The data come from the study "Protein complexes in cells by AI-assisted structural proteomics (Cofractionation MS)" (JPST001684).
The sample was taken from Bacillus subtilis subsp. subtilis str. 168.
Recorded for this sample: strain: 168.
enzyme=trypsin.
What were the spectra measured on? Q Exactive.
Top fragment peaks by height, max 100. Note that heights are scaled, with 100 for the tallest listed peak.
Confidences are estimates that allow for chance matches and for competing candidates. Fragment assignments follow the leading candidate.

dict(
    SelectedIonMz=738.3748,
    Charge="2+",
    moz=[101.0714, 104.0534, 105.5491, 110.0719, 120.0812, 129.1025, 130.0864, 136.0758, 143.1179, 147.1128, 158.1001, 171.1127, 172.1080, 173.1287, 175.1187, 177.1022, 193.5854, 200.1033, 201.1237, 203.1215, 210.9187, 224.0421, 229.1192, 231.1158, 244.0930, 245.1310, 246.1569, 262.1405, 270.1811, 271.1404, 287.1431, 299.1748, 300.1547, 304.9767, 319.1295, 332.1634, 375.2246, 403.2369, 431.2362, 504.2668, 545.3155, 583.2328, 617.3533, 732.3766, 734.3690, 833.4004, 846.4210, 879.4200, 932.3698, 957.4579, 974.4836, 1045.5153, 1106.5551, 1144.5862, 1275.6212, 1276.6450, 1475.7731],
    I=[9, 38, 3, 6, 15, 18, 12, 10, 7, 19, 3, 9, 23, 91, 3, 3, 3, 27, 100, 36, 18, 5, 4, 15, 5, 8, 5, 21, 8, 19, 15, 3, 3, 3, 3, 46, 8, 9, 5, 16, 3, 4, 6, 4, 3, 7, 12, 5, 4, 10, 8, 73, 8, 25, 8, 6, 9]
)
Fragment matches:
147.1128 y1+ +K
262.1405 y2+ +D
375.2246 y3+ +I
504.2668 y4+ +E
617.3533 y5+ +I
732.3766 y6+ +D
846.4210 y7+ +N
974.4836 y8+ +Q
1045.5153 y9+ +A
1144.5862 y10+ +V
1275.6212 y11+ +M
201.1237 b2+ +SL
332.1634 b3+ +M
431.2362 b4+ +V
129.1025 y1-H2O+
130.0864 y1-NH3+
957.4579 y8-NH3+
173.1287 a2+
403.2369 a4+
143.1179 int. VA-CO
171.1127 int. VA
172.1080 int. AQ-CO
200.1033 int. AQ
203.1215 int. MV-CO
229.1192 int. DI
231.1158 int. MV
245.1310 int. LM
101.0714 imm Q
104.0534 imm M
Call: SLMVAQNDIEIDK (very high, 99%)
Elemental formula: C62H106N16O23S; Error: +0.9 ppm; Bond coverage: 11 of 12; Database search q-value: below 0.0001; Species: Bacillus subtilis